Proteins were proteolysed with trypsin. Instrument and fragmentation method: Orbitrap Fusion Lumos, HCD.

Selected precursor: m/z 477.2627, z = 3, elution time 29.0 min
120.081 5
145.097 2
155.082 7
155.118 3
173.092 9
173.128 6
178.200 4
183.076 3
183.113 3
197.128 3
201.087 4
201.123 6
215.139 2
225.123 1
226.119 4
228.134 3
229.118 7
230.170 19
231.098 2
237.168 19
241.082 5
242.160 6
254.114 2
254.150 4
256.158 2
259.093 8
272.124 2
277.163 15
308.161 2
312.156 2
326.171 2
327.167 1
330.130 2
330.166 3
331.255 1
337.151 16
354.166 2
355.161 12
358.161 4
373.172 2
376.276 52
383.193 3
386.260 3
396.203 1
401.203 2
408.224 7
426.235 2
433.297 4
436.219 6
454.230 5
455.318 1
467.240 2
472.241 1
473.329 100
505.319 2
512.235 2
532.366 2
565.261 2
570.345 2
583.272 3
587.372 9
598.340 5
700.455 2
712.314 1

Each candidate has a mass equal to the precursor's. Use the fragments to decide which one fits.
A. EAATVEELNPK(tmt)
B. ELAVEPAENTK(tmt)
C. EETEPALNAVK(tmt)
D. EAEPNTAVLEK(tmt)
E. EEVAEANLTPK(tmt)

A, peptide EAATVEELNPK(tmt). The b and y ions that match come to 9 for A, 1 for B, 2 for C, 4 for D and 5 for E.

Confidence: 0.99
Assigned peaks: 173.092 [a2+], 173.128 [int(TV-CO)], 183.076 [b2-H2O+], 183.113 [int(TV-H2O)], 201.087 [b2+], 201.123 [int(TV)], 228.134 [int(LN)], 229.118 [int(VE)], 230.170 [whole tag], 231.098 [int(EE-CO)], 237.168 [y2++], 241.082 [int(EE-H2O)], 254.114 [b3-H2O+], 259.093 [int(EE)], 272.124 [b3+], 312.156 [int(TVE-H2O)], 330.166 [int(TVE)], 355.161 [b4-H2O+], 358.161 [int(VEE)], 373.172 [b4+], 376.276 [y1+], 401.203 [int(ATVE)], 454.230 [b5-H2O+], 455.318 [y2-H2O+], 472.241 [b5+], 473.329 [y2+], 570.345 [y3-NH3+], 583.272 [b6-H2O+], 587.372 [y3+], 700.455 [y4+], 712.314 [b7-H2O+]